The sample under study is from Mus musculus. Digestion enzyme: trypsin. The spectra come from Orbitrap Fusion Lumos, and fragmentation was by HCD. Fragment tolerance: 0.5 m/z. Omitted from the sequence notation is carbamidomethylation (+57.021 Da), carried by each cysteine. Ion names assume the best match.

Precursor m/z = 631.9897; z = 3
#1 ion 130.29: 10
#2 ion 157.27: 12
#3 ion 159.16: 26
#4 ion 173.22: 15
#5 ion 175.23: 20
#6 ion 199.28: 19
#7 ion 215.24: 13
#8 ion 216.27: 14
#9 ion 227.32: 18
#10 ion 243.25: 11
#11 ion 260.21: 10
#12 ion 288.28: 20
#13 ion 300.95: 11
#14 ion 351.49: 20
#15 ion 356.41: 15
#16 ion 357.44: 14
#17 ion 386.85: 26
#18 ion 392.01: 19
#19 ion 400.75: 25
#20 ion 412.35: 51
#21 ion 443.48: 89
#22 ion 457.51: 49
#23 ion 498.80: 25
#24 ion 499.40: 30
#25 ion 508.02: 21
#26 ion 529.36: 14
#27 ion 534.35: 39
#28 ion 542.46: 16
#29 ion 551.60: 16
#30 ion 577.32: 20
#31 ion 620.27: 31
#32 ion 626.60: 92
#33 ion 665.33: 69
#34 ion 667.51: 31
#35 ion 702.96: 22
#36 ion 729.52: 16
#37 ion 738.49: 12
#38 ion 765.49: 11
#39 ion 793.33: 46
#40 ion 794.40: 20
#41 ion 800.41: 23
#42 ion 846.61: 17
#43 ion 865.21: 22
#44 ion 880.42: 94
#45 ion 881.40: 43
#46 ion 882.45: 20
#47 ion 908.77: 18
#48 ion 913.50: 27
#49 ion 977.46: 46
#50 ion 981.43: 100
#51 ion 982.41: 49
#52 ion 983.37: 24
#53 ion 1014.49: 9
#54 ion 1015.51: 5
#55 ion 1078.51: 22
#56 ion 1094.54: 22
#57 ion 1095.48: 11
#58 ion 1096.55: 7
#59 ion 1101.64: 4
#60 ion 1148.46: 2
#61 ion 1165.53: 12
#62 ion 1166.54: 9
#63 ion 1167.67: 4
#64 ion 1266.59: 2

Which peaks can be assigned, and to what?
175.23 (y1) | 288.28 (y2) | 400.75 (b7 2+) | 457.51 (b8 2+) | 498.80 (b9-H2O 2+) | 508.02 (b9 2+) | 529.36 (b4) | 534.35 (y4) | 542.46 (b10-H2O 2+) | 551.60 (b10 2+) | 665.33 (y5) | 729.52 (b13-H2O 2+ or b6) | 738.49 (b13 2+) | 793.33 (y6) | 794.40 (y6 isotope) | 800.41 (b7) | 880.42 (y7) | 881.40 (y7 isotope) | 913.50 (b8) | 981.43 (y8) | 982.41 (y8 isotope) | 1014.49 (b9) | 1015.51 (b9 isotope) | 1094.54 (y9) | 1095.48 (y9 isotope) | 1101.64 (b10) | 1148.46 (y10-NH3) | 1165.53 (y10) | 1166.54 (y10 isotope) | 1266.59 (y11)

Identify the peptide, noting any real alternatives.
RDKEVTALTSQMDMLR
Confidence: 0.99
Could also be: none

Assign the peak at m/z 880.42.
m/z 880.42 is identified as y7, representing the last 7 residues (SQMDMLR), charge 1+.

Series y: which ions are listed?
y1, y2, y4, y5, y6, y7, y8, y9, y10 and y11.

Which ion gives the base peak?
m/z 981.43 corresponds to y8, i.e. the last 8 residues (TSQMDMLR), charge 1+.

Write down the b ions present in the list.
b4, b7, b8, b9, b10 and b13.